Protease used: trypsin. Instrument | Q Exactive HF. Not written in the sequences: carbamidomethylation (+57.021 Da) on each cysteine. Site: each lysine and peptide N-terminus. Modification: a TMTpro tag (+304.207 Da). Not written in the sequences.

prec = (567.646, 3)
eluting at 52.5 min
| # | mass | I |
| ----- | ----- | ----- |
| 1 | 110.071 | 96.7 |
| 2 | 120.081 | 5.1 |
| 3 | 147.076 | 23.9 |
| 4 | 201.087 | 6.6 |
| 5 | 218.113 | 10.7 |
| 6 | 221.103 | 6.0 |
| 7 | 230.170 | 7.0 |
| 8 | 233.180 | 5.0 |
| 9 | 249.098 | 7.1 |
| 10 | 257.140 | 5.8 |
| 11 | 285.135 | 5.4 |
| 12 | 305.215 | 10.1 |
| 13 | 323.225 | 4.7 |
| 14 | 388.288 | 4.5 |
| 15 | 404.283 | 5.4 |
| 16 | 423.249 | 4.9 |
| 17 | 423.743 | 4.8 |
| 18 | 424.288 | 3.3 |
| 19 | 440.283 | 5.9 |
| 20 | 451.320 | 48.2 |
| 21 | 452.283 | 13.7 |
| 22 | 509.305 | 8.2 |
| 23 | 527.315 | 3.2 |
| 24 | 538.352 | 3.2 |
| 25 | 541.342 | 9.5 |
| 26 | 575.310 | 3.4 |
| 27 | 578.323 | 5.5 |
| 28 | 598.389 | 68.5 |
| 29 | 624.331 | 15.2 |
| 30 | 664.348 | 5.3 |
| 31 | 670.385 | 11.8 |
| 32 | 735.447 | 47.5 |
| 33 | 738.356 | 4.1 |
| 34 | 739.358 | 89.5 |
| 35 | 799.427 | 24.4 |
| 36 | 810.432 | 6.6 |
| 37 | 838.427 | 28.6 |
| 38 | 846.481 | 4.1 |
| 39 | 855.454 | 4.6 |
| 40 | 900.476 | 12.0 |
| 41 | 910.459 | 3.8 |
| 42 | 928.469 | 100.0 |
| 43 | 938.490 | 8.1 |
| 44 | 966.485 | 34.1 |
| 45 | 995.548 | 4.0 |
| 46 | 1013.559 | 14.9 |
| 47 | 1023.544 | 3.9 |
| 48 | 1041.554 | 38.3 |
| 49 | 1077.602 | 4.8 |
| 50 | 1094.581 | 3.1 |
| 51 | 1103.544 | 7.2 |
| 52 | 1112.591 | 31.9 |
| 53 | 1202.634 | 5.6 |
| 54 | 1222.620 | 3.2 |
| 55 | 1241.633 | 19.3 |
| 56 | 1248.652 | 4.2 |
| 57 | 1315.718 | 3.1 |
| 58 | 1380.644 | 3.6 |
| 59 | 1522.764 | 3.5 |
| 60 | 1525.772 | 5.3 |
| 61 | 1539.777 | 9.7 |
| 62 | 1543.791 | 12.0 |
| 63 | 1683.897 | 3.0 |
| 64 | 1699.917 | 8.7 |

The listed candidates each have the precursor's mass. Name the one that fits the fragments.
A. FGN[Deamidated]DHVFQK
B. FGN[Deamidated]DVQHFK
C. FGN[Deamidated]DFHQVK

Candidate B. The counts of b and y ions that match are 6 for A, 11 for B and 6 for C.

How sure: 0.99
Peaks accounted for:
* 110.071 = imm(H)
* 120.081 = imm(F)
* 257.140 = HF-28 internal
* 285.135 = HF internal
* 305.215 = tag ion
* 423.743 = y4-17^2
* 424.288 = a1
* 451.320 = y1
* 452.283 = b1
* 509.305 = b2
* 598.389 = y2
* 624.331 = b3
* 735.447 = y3
* 739.358 = b4
* 810.432 = a5
* 838.427 = b5
* 846.481 = y4-17
* 938.490 = a6
* 966.485 = b6
* 1077.602 = y6
* 1103.544 = b7